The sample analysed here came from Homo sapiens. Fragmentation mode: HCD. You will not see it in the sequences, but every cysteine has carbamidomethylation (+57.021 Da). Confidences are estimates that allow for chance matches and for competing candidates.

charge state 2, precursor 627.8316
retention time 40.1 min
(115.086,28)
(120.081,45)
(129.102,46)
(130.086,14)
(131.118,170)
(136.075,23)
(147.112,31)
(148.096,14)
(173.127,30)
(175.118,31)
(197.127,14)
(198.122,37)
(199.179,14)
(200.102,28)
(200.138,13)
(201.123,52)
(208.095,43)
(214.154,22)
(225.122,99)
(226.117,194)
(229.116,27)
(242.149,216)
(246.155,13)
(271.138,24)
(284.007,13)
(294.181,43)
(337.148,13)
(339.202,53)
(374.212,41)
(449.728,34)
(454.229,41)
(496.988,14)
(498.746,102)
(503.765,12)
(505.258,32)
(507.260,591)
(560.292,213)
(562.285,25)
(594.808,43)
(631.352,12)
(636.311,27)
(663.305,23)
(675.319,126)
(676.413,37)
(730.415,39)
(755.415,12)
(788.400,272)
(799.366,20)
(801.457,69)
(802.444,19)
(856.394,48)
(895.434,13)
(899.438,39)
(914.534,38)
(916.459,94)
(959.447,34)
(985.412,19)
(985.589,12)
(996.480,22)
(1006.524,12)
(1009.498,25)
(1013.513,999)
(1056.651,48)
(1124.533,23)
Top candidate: LQPQLDWQAR (firm)
Formula: C56H87N17O16; Monoisotopic mass: 1253.6517 Da; Mass error: -2.4 ppm; Matched intensity: 75%; Bond coverage: 8 of 9; Source protein: Transport and Golgi organization protein 2 homolog (TANGO2, Q6ICL3); Protein's organism: Homo sapiens
Labelled peaks: 1013.513: y8, 507.260: y8(2+), 788.400: y6, 242.149: b2, 560.292: y4, 226.117: internal QP, 675.319: y5, 498.746: y8-NH3(2+), 225.122: b2-NH3, 916.459: y7, 339.202: b3, 201.123: internal LD-CO, 454.229: internal PQLD, 374.212: y3, 899.438: y7-NH3, 198.122: internal QP-CO, 449.728: y7-H2O(2+), 175.118: y1, 200.102: internal QA, 229.116: internal LD, 562.285: y9-H2O(2+), 1009.498: b8, 1124.533: y9-NH3, 214.154: a2, 996.480: y8-NH3, 246.155: y2